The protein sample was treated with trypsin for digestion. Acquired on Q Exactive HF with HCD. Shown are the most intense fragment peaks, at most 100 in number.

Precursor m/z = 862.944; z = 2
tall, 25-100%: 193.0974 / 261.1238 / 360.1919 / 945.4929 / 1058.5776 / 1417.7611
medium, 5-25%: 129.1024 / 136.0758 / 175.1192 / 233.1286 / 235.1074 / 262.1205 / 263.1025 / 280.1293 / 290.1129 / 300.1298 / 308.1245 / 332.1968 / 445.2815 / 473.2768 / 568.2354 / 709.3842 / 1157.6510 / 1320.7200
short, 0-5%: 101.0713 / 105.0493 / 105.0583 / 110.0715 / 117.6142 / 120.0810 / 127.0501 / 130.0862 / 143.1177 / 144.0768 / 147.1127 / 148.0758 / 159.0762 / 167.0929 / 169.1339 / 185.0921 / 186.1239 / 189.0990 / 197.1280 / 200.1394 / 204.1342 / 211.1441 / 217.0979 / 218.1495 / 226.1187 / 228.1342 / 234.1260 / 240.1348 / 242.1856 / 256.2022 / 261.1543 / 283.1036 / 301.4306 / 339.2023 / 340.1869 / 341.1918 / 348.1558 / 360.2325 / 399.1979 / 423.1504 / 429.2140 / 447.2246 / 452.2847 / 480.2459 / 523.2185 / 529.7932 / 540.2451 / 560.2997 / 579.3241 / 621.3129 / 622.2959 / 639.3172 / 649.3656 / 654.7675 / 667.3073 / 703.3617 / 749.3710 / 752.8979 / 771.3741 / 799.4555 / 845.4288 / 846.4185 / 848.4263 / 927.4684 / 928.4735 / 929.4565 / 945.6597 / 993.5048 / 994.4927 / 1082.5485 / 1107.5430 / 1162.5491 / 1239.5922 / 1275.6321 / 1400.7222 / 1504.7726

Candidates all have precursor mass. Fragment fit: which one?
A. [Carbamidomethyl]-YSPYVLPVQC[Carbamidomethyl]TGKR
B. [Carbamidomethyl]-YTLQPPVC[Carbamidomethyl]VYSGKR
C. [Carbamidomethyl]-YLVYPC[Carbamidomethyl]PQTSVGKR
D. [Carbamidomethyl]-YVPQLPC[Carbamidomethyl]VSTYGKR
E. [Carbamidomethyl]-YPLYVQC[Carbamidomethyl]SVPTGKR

[Carbamidomethyl]-YSPYVLPVQC[Carbamidomethyl]TGKR, option A. The matched b and y ions number 18 for A, 4 for B, 4 for C, 5 for D and 4 for E.

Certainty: probable
Ions assigned:
101.0713,Imm-Q
136.0758,Imm-Y
159.0762,internal-TG
169.1339,internal-PV-CO
175.1192,y1
185.0921,internal-SP
186.1239,internal-GK
193.0974,a1
197.1280,internal-PV
200.1394,internal-VQ-CO
211.1441,internal-LP
228.1342,internal-VQ
233.1286,internal-PY-CO
261.1238,internal-PY
280.1293,a2
290.1129,b2-H2O
308.1245,b2
348.1558,internal-SPY
360.1919,internal-PYV
360.2325,y3
447.2246,internal-SPYV
473.2768,internal-PYVL
529.7932,y9^2
540.2451,a4
568.2354,b4
579.3241,y10^2
621.3129,y5
639.3172,a5
667.3073,b5
709.3842,y12^2
749.3710,y6
752.8979,y13^2
848.4263,y7
927.4684,y8-H2O
928.4735,y8-NH3
945.4929,y8
1058.5776,y9
1157.6510,y10
1320.7200,y11
1400.7222,y12-NH3
1417.7611,y12
1504.7726,y13